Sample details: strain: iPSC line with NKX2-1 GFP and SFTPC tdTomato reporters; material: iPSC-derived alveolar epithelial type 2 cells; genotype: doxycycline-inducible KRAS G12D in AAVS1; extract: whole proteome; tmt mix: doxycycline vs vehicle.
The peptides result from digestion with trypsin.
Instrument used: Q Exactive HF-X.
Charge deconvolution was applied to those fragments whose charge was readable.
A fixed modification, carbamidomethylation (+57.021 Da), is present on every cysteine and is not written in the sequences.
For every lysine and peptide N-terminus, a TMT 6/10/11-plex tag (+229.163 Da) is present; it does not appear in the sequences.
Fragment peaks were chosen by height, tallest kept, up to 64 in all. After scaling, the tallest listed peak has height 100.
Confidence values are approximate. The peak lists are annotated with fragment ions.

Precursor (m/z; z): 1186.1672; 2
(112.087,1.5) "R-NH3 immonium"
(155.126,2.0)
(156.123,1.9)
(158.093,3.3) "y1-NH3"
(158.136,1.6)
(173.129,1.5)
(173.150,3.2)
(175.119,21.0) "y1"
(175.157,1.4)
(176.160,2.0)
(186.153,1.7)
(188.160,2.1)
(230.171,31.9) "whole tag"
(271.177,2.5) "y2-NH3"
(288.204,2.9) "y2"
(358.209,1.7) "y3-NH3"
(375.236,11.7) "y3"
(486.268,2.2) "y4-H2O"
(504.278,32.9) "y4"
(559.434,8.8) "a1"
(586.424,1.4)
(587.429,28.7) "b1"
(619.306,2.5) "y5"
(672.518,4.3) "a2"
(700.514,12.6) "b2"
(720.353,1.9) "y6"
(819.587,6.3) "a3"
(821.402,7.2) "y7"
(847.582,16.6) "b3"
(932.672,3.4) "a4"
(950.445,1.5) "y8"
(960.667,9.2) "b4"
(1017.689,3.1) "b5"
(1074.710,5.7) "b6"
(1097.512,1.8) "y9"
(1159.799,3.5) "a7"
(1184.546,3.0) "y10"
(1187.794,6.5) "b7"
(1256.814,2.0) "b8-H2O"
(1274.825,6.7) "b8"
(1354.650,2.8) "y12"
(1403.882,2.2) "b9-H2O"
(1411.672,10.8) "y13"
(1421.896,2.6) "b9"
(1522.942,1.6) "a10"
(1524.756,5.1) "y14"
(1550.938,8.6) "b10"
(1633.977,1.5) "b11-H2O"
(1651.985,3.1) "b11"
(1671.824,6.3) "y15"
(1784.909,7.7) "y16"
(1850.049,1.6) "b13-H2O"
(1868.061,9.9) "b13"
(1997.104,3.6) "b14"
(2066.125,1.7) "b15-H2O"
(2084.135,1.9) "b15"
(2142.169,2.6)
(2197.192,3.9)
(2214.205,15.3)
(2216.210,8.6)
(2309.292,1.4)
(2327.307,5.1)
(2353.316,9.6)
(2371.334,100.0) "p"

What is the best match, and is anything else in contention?
  KLFIGGLSFETTDESLR | 99%

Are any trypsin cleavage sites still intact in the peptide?
1, C-terminal to K1.

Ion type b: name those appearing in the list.
b1, b2, b3, b4, b5, b6, b7, b8, b9, b10, b11, b13, b14 and b15.

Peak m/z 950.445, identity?
That peak, m/z 950.445, is y8: the last 8 residues (ETTDESLR), charge 1+.

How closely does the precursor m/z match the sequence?
The error is -0.1 ppm, given a calculated m/z of 1186.1673.